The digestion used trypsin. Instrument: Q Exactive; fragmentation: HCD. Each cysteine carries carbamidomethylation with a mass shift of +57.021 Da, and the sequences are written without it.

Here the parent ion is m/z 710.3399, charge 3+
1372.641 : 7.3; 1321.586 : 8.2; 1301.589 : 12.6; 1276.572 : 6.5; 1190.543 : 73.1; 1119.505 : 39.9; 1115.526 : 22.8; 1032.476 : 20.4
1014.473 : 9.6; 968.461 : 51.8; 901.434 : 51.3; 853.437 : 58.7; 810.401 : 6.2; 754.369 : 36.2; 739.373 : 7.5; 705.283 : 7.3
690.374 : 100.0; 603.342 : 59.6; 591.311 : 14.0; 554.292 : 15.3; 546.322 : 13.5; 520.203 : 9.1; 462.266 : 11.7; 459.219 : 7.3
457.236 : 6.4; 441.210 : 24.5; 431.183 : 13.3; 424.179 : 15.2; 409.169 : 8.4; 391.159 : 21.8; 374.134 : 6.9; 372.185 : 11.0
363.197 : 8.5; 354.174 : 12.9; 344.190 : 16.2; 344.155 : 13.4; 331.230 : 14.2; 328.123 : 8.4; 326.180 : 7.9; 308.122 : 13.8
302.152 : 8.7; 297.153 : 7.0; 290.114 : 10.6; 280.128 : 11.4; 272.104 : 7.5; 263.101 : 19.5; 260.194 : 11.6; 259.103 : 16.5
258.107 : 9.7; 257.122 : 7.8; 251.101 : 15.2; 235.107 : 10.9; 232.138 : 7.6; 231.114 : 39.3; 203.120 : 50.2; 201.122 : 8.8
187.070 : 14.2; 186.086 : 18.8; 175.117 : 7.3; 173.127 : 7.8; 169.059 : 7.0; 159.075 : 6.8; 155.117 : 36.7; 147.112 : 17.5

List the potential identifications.
1. GSGGLSIGQAGEFDYSGSQAIK	confident

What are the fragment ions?
y7: 690.374
y6: 603.342
y8: 853.437
y9: 968.461
b6-H2O: 441.210
y10: 1115.526
internal FD: 263.101
internal GQ: 186.086
y1: 147.112
b4: 259.103
a5: 344.190
b7-H2O: 554.292
internal YS: 251.101
y3: 331.230
internal GE: 187.070
internal YSG: 308.122
y5: 546.322
internal GSQA: 344.155
b5-H2O: 354.174
y12: 1301.589
y2: 260.194
b5: 372.185
internal FD-CO: 235.107
internal YSG-H2O: 290.114
internal AGE: 258.107
b12: 1014.473
internal LS: 201.122
internal GQA: 257.122
internal LS-CO: 173.127
b9-H2O: 739.373
y13: 1372.641
b6: 459.219
internal GE-H2O: 169.059
internal GE-CO: 159.075
b14: 1276.572
b10-H2O: 810.401

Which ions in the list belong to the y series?
y1, y2, y3, y5, y6, y7, y8, y9, y10, y12 and y13.

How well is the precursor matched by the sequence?
theoretical_mz=710.3430; error=-4.4 ppm.

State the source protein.
Multifunctional protein CAD (CAD, P27708), residues 400 to 421.